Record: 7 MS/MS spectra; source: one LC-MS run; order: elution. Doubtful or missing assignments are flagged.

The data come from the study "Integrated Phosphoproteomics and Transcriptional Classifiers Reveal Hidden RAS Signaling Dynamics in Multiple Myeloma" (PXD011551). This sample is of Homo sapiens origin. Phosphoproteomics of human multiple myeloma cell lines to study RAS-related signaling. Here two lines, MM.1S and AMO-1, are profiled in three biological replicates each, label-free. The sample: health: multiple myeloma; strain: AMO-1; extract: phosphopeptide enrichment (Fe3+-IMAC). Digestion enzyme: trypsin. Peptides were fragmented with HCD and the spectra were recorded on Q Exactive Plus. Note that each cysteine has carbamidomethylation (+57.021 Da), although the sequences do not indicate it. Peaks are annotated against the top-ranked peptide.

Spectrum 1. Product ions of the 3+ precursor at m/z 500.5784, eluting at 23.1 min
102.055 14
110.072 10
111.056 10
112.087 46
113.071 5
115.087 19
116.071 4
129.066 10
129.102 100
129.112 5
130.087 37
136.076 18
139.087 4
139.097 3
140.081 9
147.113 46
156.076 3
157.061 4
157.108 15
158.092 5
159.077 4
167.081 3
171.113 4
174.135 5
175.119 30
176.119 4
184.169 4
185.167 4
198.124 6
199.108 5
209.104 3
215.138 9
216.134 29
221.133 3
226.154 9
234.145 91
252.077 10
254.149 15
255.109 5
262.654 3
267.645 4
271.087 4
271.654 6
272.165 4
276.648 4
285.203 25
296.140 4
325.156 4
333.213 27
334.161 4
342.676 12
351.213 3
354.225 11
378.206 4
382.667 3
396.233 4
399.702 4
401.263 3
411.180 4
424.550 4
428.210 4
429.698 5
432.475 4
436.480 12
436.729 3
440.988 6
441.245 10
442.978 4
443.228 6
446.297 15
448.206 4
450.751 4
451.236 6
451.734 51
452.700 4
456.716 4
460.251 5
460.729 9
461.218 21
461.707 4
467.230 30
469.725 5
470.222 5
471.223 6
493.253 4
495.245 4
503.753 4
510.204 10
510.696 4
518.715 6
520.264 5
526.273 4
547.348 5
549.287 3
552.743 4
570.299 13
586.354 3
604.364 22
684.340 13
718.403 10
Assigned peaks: y1 +K at 147.113; y2 +S at 234.145; y3 +V at 333.213; y4 +L at 446.297; y5 +T at 547.348; y6 +G at 604.364; y7 +N at 718.403; b2 +RK at 285.203; y1-H2O at 129.102; y1-NH3 at 130.087; y2-H2O at 216.134; y4-NH3 2+ at 215.138; y6-H2O at 586.354; b3-H3PO4 at 354.225; b4-H3PO4 2+ at 221.133; b5-H3PO4 at 570.299; b6-H3PO4 at 684.340; b6-H3PO4 2+ at 342.676; b8-H3PO4 2+ at 428.210; b9-H2O 2+ at 518.715; a1 at 129.112; imm(E) at 102.055; imm(R-NH3) at 112.087
Candidate sequences:
#1 RKS(+79.97)SENNGTLVSK (65%)
#2 RKSS(+79.97)ENNGTLVSK (35%)
The site of the modification is ambiguous.

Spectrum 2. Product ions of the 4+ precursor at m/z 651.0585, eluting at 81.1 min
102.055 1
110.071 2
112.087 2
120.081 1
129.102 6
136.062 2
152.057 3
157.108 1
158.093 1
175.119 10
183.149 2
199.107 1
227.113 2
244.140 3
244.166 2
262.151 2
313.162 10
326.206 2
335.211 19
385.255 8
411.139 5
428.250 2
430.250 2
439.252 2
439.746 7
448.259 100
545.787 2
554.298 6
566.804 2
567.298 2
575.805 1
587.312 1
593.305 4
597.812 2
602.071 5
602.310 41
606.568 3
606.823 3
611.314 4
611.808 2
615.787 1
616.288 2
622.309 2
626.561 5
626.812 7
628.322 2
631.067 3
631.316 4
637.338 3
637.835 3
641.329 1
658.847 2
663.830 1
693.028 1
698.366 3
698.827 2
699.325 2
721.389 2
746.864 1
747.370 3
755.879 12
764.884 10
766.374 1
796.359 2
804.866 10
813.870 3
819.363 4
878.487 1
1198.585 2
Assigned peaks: y1 +R at 175.119; y3 +PL at 385.255; y5 2+ +QR at 335.211; y7 2+ +PE at 448.259; y9 2+ +PD at 554.298; b2 +SR at 244.140; b3 +S(+79.97) at 411.139; b10 2+ at 615.787; y1-H2O at 157.108; y1-NH3 at 158.093; y7-NH3 at 878.487; y7-H2O 2+ at 439.252; y7-NH3 2+ at 439.746; y9-NH3 2+ at 545.787; y11-H3PO4 2+ at 637.338; b2-NH3 at 227.113; b3-H3PO4 at 313.162; b5-H3PO4 2+ at 262.151; b10-H3PO4 2+ at 566.804; b12-H3PO4 2+ at 698.827; b14-H3PO4 2+ at 804.866; precursor-H3PO4 4+ at 626.561; imm(E) at 102.055; imm(H) at 110.071; imm(R-NH3) at 112.087; b10 2+ M+1 at 616.288; precursor-H3PO4 4+ M+1 at 626.812; y11-H3PO4 2+ M+1 at 637.835; b12-H3PO4 2+ M+1 at 699.325
Candidate sequences:
#1 SRS(+79.97)PITTNHRPS(+79.97)PDPEQRPLR (85%)
#2 another sequence or form (15%)
Bond coverage: 8 of 20

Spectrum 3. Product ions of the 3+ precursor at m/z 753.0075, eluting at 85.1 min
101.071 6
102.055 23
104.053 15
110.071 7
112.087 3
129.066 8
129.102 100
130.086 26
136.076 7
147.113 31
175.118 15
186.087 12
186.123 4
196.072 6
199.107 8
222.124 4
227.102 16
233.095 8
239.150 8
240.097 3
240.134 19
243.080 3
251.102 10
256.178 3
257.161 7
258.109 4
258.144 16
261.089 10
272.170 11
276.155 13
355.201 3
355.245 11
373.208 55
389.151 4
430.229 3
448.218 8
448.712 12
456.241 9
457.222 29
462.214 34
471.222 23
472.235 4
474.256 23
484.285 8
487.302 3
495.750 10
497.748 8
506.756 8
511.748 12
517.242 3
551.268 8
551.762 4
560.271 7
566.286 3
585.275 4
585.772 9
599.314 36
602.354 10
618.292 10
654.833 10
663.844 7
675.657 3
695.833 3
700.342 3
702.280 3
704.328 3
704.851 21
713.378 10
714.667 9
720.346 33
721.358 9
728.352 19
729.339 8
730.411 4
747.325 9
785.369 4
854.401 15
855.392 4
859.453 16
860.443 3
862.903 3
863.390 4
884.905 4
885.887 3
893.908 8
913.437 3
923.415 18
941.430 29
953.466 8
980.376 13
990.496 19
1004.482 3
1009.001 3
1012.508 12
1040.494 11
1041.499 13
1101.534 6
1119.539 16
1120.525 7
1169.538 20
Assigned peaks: y1 +K at 147.113; y2 +E at 276.155; y3 +P at 373.208; y4 +T at 474.256; y5 +K at 602.354; y6 +Q at 730.411; y7 +E at 859.453; y7 2+ at 430.229; y8 +M at 990.496; y8 2+ at 495.750; y9 +E at 1119.539; y9 2+ at 560.271; b2 +RV at 256.178; b3 +V at 355.245; b4 +E at 484.285; b5 +D at 599.314; b6 +E at 728.352; b7 +G at 785.369; y1-H2O at 129.102; y1-NH3 at 130.086; y2-H2O at 258.144; y3-H2O at 355.201; y4-H2O at 456.241; y4-NH3 at 457.222; y6-NH3 at 713.378; y9-H2O at 1101.534; y9-H2O 2+ at 551.268; y9-NH3 2+ at 551.762; b2-NH3 at 239.150; b8-H2O at 854.401; b8-NH3 at 855.392; b9-H3PO4 at 941.430; b9-H3PO4 2+ at 471.222; b10-H3PO4 at 1040.494; b11-H3PO4 at 1169.538; b11-H3PO4 2+ at 585.275; b16-H3PO4 2+ at 893.908; precursor-H3PO4 3+ at 720.346; precursor-NH3 3+ at 747.325; int TP at 199.107; int PE at 227.102; int EM-CO at 233.095; int EQ-H2O at 240.097; int EM-H2O at 243.080; int QK at 257.161; int EQ at 258.109; int EM at 261.089; int MEQ at 389.151; int MEQK at 517.242; imm(Q) at 101.071; imm(E) at 102.055; imm(M) at 104.053; imm(R-NH3) at 112.087; b10-H3PO4 M+1 at 1041.499
Candidate sequences:
#1 RVVEDEGSS(+79.97)VEMEQKTPEK (50%)
#2 RVVEDEGS(+79.97)SVEMEQKTPEK (50%)
The site of the modification is ambiguous.

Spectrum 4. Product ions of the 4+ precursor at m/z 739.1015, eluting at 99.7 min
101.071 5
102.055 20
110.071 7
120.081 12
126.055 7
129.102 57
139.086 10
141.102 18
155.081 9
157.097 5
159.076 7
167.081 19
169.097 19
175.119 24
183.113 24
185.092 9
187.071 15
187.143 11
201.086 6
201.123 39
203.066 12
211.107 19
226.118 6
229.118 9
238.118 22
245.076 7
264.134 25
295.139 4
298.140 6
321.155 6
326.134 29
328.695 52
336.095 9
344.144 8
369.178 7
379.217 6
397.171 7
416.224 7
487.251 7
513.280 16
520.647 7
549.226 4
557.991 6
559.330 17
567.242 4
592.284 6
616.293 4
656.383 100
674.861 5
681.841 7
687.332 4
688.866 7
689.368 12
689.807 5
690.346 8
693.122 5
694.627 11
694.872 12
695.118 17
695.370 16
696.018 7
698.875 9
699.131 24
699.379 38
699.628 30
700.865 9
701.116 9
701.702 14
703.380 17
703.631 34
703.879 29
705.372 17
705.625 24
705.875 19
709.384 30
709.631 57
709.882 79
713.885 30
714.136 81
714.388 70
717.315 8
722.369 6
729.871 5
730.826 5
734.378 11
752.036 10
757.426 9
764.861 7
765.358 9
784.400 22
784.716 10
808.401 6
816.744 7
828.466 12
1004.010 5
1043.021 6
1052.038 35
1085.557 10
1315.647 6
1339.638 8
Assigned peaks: y1 +R at 175.119; y5 at 559.330; y6 +P at 656.383; y6 2+ at 328.695; y7 +T at 757.426; y7 2+ at 379.217; y8 +A at 828.466; y11 +GAE at 1085.557; y13 +TE at 1315.647; y14 2+ +K at 722.369; y21 2+ at 1052.038; y21 3+ at 701.702; b2 +EV at 229.118; b3 +D at 344.144; y21-H2O 2+ at 1043.021; b2-H2O at 211.107; b3-H2O at 326.134; b4-H2O at 397.171; a1 at 102.055; a2 at 201.123; int PGA at 226.118; int S(+79.97)PA at 336.095; imm(Q) at 101.071
Candidate sequences:
#1 EVDATS(+79.97)PAPSTSSTVKTEGAEATPGAQKR (75%)
#2 EVDAT(+79.97)SPAPSTSSTVKTEGAEATPGAQKR (10%)
#3 another sequence or form (15%)
The site of the modification is ambiguous.

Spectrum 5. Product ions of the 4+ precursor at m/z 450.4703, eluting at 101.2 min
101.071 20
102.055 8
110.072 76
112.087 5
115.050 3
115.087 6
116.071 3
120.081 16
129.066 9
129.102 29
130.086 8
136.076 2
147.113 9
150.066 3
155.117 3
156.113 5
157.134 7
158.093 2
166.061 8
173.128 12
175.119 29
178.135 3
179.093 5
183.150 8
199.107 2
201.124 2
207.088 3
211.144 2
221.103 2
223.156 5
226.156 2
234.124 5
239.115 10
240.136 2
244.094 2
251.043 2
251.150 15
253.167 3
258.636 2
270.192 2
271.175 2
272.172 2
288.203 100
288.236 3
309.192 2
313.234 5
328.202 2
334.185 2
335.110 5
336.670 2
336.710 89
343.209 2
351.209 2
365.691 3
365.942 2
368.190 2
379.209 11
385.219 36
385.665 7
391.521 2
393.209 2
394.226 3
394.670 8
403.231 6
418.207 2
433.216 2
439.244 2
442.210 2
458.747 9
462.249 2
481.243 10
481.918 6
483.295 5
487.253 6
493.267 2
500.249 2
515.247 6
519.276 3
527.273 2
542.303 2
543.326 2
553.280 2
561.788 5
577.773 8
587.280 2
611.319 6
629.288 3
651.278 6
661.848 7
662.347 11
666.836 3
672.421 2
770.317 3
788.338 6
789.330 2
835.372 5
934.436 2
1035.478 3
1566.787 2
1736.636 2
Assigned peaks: y1 +R at 175.119; y2 +I at 288.203; y3 +D at 403.231; y5 +IR at 672.421; y5 2+ at 336.710; y6 2+ +D at 394.226; y7 2+ +E at 458.747; y8 2+ +H at 527.273; b2 +GA at 129.066; b4 +LH at 379.209; y1-NH3 at 158.093; y2-H2O at 270.192; y2-NH3 at 271.175; y3-H2O at 385.219; y4-NH3 at 542.303; y5-NH3 2+ at 328.202; y9-H3PO4 2+ at 561.788; y10-H3PO4 2+ at 611.319; y11-H3PO4 2+ at 661.848; b5-H2O at 462.249; b8-H3PO4 2+ at 393.209; b10-H3PO4 2+ at 515.247; a2 at 101.071; int TV-CO at 173.128; int TV at 201.124; int HT-H2O at 221.103; int LH-CO at 223.156; int HT at 239.115; int LH at 251.150; int DIRD at 500.249; imm(E) at 102.055; imm(H) at 110.072; imm(R-NH3) at 112.087; y11-H3PO4 2+ M+1 at 662.347
Candidate sequences:
#1 GALHTVS(+79.97)HEDIRDIR (99%)
Bond coverage: 9 of 14

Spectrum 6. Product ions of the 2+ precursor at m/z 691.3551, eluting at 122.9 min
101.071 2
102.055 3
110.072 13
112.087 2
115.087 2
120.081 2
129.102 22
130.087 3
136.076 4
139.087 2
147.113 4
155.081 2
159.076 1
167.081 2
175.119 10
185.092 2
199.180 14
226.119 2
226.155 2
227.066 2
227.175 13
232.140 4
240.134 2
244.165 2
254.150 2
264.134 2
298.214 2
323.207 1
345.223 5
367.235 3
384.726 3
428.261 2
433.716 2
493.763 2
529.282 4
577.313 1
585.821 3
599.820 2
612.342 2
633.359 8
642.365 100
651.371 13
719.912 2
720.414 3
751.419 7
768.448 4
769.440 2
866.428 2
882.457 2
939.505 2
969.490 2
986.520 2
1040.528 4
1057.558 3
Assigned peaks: y1 +R at 175.119; y2 +G at 232.140; y3 +I at 345.223; y7 at 866.428; y7 2+ at 433.716; b2 +IL at 227.175; b3 +A at 298.214; y4-H3PO4 at 428.261; y7-H3PO4 at 768.448; y7-H3PO4 2+ at 384.726; y9-H3PO4 at 986.520; y9-H3PO4 2+ at 493.763; y10-H3PO4 at 1057.558; y10-H3PO4 2+ at 529.282; y11-H3PO4 2+ at 585.821; b4-H2O at 367.235; b9-H3PO4 at 939.505; a2 at 199.180; precursor-H3PO4 2+ at 642.365; int AS at 159.076; int PS-H2O at 167.081; int PS at 185.092; imm(R-NH3) at 112.087
Candidate sequences:
#1 ILASMPSRT(+79.97)IGR (75%)
#2 ILASMPS(+79.97)RTIGR (25%)
The site of the modification is ambiguous.

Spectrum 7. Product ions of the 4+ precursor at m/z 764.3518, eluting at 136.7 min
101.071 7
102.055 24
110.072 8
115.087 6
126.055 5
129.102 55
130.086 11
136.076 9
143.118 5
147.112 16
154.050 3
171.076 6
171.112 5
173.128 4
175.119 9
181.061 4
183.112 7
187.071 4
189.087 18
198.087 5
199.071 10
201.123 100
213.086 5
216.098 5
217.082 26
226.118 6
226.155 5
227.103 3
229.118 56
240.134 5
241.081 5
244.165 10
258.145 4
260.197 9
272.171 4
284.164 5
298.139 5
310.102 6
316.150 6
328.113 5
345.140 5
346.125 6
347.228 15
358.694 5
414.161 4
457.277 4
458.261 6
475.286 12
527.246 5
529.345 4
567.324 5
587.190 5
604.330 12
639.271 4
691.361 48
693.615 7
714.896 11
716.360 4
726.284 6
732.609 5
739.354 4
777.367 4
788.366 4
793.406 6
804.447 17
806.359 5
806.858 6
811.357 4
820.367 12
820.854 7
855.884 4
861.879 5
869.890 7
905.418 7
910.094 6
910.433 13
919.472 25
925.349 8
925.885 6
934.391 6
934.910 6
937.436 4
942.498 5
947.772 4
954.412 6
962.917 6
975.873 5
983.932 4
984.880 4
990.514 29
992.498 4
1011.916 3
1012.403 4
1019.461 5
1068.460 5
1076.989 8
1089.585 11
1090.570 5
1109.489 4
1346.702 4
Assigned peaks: y1 +K at 147.112; y2 +L at 260.197; y3 +S at 347.228; y4 +Q at 475.286; y5 +E at 604.330; y6 +S at 691.361; y7 +L at 804.447; y8 +D at 919.472; y9 +A at 990.514; y10 +V at 1089.585; b2 +VE at 229.118; b3 +S at 316.150; b20 2+ at 1068.460; y1-H2O at 129.102; y1-NH3 at 130.086; y4-H2O at 457.277; y4-NH3 at 458.261; b3-H2O at 298.139; b21-H3PO4 2+ at 1076.989; a2 at 201.123; int GI-CO at 143.118; int GI at 171.112; int EG at 187.071; int ES-CO at 189.087; int QS-H2O at 198.087; int ES-H2O at 199.071; int QS at 216.098; int ES at 217.082; int SGI-H2O at 240.134; int SGI at 258.145; int ESE-H2O at 328.113; int SEQ at 345.140; int ESE at 346.125; imm(Q) at 101.071; imm(E) at 102.055; imm(H) at 110.072
Candidate sequences:
#1 VESEES(+79.97)GDEEGKKHSSGIVADLSEQSLK (65%)
#2 VESEESGDEEGKKHS(+79.97)SGIVADLSEQSLK (15%)
#3 VESEESGDEEGKKHSS(+79.97)GIVADLSEQSLK (10%)
#4 VES(+79.97)EESGDEEGKKHSSGIVADLSEQSLK (5%)
The site of the modification is ambiguous.